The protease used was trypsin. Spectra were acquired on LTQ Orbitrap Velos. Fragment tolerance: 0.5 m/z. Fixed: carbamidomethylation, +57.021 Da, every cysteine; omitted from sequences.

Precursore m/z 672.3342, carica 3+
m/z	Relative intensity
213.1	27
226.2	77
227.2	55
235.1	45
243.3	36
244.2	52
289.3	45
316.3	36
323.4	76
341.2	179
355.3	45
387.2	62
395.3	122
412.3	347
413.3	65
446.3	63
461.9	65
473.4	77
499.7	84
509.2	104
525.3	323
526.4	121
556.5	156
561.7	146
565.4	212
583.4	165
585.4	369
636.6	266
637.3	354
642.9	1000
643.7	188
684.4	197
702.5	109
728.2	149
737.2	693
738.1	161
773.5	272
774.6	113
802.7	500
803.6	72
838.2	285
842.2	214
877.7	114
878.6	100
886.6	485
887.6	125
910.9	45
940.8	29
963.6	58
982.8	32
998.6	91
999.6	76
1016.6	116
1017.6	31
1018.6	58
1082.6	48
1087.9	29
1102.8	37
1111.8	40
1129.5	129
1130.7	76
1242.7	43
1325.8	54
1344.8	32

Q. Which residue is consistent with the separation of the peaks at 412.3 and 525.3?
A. Gap 113.0: leucine or isoleucine (L/I), residue mass 113.1.

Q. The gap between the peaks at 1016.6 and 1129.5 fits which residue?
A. The spacing of 112.9 matches leucine or isoleucine (L/I), whose residue mass is 113.1.

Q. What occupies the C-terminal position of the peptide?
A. A (alanine).

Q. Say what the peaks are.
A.
412.3 y4
525.3 y5 +L
773.5 y7 +TF
387.2 y7 2+
244.2 b2 +EN
702.5 b6
1016.6 b9 +NEA
1129.5 b10 +L
565.4 b10 2+
1242.7 b11 +L
802.7 b14 2+ +TFL
963.6 b17 2+ +ANH
395.3 y4-NH3
877.7 y16-H2O 2+
226.2 b2-H2O
585.4 b5-H2O
684.4 b6-H2O
998.6 b9-H2O
556.5 b10-H2O 2+
1325.8 b12-H2O
737.2 b13-H2O 2+
341.2 y3 or b3
838.2 y15 2+ or b15 2+
886.6 y8 or y16 2+
413.3 y4 13C
526.4 y5 13C
774.6 y7 13C
1017.6 b9 13C

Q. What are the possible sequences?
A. ENPDFVNEALLTFLANHA 0.99